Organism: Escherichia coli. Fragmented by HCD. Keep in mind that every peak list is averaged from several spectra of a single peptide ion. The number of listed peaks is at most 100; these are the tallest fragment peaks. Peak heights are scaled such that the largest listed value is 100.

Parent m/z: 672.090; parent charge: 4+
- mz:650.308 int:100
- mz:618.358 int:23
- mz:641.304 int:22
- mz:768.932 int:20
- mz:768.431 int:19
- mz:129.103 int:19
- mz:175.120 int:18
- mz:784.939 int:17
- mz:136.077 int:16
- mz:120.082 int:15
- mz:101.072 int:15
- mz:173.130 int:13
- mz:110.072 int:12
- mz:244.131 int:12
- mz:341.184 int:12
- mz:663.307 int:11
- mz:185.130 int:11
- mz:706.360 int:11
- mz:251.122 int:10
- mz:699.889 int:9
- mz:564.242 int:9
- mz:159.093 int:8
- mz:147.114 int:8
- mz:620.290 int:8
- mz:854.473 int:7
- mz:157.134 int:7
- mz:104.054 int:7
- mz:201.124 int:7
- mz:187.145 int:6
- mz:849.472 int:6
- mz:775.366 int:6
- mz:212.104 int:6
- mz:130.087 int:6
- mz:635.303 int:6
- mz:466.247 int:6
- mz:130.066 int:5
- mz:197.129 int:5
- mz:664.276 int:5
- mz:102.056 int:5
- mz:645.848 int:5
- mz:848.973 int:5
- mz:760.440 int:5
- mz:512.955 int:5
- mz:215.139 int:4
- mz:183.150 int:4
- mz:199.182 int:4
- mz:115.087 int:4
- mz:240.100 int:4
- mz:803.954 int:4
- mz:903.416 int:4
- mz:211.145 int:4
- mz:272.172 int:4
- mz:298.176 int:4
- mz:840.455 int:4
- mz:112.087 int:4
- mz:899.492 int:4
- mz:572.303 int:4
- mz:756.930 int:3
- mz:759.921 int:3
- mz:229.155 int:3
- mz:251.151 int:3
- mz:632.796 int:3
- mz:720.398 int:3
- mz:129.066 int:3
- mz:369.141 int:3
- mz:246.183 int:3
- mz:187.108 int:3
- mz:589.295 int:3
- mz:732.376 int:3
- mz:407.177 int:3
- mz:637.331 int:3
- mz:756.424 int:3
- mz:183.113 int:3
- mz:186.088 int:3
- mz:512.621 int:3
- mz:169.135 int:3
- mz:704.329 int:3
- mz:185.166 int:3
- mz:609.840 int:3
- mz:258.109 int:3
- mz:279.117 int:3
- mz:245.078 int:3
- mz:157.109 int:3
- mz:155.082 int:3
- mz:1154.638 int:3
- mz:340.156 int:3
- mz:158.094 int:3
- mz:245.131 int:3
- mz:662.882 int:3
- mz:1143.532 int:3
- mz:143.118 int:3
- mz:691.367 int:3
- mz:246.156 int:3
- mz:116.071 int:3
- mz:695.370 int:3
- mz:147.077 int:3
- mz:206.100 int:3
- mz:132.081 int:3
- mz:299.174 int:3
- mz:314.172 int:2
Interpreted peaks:
  175.12 y1 +R
  618.36 y10++
  699.89 y11++ +Y
  756.42 y12++ +L
  784.94 y13++ +G
  848.97 y14++ +Q
  899.49 y15++ +T
  157.11 y1-H2O
  158.09 y1-NH3
  609.84 y10-NH3++
  691.37 y11-NH3++
  840.46 y14-NH3++
  101.07 Q immonium
  102.06 E immonium
  112.09 R-NH3 immonium
  136.08 Y immonium
  159.09 W immonium
  756.93 y12++ isotope
  849.47 y14++ isotope
Proposed sequence: WSELDEQTQGLYPQQNLRQPVR
Posterior probability: 90%
Molecular formula: C117H181N35O38
Calculated mass: 2684.3307 Da
Explained intensity: 21%
Residues whose order the peaks leave open: W1-Q7, P13-V21